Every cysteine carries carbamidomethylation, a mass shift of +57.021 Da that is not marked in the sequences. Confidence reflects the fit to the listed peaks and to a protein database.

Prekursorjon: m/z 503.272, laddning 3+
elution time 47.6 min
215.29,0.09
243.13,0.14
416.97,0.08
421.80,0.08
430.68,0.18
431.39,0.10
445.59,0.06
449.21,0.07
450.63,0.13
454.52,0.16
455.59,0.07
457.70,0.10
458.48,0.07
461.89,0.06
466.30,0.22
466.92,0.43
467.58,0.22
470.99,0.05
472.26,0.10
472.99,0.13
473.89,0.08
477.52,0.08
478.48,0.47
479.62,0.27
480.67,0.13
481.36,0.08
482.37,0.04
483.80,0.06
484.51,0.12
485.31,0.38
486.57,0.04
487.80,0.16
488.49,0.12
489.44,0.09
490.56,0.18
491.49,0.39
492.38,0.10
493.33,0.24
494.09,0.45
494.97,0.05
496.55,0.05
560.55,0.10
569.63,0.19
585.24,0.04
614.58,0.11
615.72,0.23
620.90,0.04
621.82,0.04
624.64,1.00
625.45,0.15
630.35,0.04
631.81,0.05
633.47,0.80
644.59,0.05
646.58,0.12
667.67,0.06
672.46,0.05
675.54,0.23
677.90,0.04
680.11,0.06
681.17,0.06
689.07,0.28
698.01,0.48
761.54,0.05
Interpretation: LM(ox)YER(+6)ELEQLR(+6) [40%]
Neutral mass: 1506.794 Da
Labelled peaks:
215.29,0.09 <?>
243.13,0.14 <b2-H2O>
416.97,0.08 <?>
421.80,0.08 <?>
430.68,0.18 <?>
431.39,0.10 <?>
445.59,0.06 <?>
449.21,0.07 <?>
450.63,0.13 <?>
454.52,0.16 <?>
455.59,0.07 <?>
457.70,0.10 <?>
458.48,0.07 <?>
461.89,0.06 <?>
466.30,0.22 <?>
466.92,0.43 <?>
467.58,0.22 <?>
470.99,0.05 <?>
472.26,0.10 <?>
472.99,0.13 <?>
473.89,0.08 <?>
477.52,0.08 <?>
478.48,0.47 <y7^2+>
479.62,0.27 <?>
480.67,0.13 <?>
481.36,0.08 <?>
482.37,0.04 <?>
483.80,0.06 <?>
484.51,0.12 <?>
485.31,0.38 <?>
486.57,0.04 <?>
487.80,0.16 <?>
488.49,0.12 <?>
489.44,0.09 <?>
490.56,0.18 <?>
491.49,0.39 <?>
492.38,0.10 <?>
493.33,0.24 <?>
494.09,0.45 <?>
494.97,0.05 <?>
496.55,0.05 <?>
560.55,0.10 <?>
569.63,0.19 <?>
585.24,0.04 <?>
614.58,0.11 <?>
615.72,0.23 <?>
620.90,0.04 <?>
621.82,0.04 <?>
624.64,1.00 <y9^2+>
625.45,0.15 <?>
630.35,0.04 <?>
631.81,0.05 <?>
633.47,0.80 <?>
644.59,0.05 <?>
646.58,0.12 <?>
667.67,0.06 <?>
672.46,0.05 <?>
675.54,0.23 <?>
677.90,0.04 <?>
680.11,0.06 <?>
681.17,0.06 <?>
689.07,0.28 <?>
698.01,0.48 <y10^2+>
761.54,0.05 <?>

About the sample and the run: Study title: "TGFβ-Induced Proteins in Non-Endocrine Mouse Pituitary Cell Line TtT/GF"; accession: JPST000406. Sample origin: Mus musculus. Recorded for this sample: strain: TtT/GF; material: cultured cells; silac mix: vehicle (light) and TGFβ (heavy); fraction: fraction 16. Enzymatic digestion was performed using trypsin. Measured on LTQ Orbitrap. Fragments were measured at unit resolution, so match them within 0.5 m/z.